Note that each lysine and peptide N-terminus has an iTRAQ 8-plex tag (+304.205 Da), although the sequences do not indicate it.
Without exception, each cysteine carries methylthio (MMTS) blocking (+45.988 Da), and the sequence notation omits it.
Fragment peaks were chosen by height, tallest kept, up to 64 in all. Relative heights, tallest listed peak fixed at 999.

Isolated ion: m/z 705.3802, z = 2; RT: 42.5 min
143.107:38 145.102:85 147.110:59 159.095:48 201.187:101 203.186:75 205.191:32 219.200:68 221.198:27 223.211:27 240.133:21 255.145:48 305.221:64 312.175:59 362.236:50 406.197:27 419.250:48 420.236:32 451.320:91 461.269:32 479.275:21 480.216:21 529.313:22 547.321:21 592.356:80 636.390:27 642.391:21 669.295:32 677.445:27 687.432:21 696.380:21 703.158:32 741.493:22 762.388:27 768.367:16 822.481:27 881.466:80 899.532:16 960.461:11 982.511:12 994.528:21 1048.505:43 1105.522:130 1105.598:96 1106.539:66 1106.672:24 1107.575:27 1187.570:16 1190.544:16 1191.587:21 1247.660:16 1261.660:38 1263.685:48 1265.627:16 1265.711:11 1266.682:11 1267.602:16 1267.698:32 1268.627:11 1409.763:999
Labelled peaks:
* 529.313 = y5
* 642.391 = y6
* 899.532 = y9
* 362.236 = b1
* 669.295 = b4
* 768.367 = b5
* 881.466 = b6
* 994.528 = b7
* 255.145 = y2-NH3
* 696.380 = p-H2O(2+)
* 1409.763 = p
Likeliest peptide: GCGTVLLSGPR (fairly high)
Modifications: only the fixed ones
Chemical formula: C52[13C]7H104N17[15N]O17S2
Calculated mass: 1408.7473 Da
Precursor mass error: -1.1 ppm
Share of listed intensity explained: 41%
Backbone bonds with an ion: 6 of 10
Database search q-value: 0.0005
Protein match: Large ribosomal subunit protein eL18 (RPL18, Q07020)
Residues: 133-143
Organism: Homo sapiens
Precursor neutral mass: 1408.746 Da

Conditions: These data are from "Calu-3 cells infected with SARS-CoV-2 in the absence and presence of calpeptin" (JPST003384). The sample is from Homo sapiens. The sample: strain: Calu-3; material: cells. Proteolysis: trypsin. Data acquired on TripleTOF 5600.